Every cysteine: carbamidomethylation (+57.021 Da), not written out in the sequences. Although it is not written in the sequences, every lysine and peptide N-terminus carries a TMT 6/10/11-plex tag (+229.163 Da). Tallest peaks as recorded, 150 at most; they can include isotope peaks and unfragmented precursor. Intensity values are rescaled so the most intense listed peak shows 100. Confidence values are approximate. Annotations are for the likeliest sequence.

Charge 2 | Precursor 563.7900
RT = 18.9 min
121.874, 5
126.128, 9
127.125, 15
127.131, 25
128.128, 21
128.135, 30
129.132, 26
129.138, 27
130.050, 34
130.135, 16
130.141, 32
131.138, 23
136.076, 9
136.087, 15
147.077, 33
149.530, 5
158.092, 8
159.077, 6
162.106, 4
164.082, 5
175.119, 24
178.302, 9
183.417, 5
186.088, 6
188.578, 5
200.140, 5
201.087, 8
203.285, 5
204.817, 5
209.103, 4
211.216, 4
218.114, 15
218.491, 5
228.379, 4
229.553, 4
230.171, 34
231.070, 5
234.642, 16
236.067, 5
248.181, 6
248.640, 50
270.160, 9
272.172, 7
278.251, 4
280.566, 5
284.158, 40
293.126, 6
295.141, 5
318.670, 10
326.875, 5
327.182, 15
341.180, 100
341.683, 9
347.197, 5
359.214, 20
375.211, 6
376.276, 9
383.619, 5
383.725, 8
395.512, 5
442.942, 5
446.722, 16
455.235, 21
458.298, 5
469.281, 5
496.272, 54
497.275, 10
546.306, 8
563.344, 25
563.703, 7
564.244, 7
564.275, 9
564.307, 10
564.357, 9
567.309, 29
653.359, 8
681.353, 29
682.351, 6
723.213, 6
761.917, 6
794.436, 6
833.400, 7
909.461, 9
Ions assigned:
147.077  y1
218.114  y2
359.214  b1
496.272  b2
567.309  b3
681.353  b4
341.180  b4²⁺
794.436  b5
909.461  b6
455.235  b6²⁺
201.087  y2-NH3
446.722  b6-NH3²⁺
653.359  a4
158.092  internal-AN-CO
186.088  internal-AN
209.103  internal-HA
230.171  intact tag
126.128  reporter ion
127.125  reporter ion
127.131  reporter ion
128.128  reporter ion
128.135  reporter ion
129.132  reporter ion
129.138  reporter ion
130.135  reporter ion
130.141  reporter ion
131.138  reporter ion
341.683  b4²⁺+i
497.275  b2+i
682.351  b4+i
Leading candidate: EHANIDAQ 99%
Mods: only the fixed ones
Elemental formula: C44[13C]4H76N13[15N]O17
Calculated monoisotopic mass: 1125.5617 Da
Explained intensity: 57%
Bond coverage: 7 of 7
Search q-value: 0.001
Protein match: NAD-dependent protein deacetylase sirtuin-2 (Sirt2, Q8VDQ8)
Taxon: Mus musculus
Measured neutral mass: 1125.565 Da
Termini: one end was not made by the enzyme

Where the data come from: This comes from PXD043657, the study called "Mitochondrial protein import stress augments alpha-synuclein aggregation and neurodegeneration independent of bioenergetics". Sample source (organism): Mus musculus. Conditions of this sample: material: spinal cord, Triton X-100 insoluble fraction; extract: 0.5% Triton X-100 insoluble fraction. The digestion used trypsin. Data were collected on Orbitrap Fusion Lumos.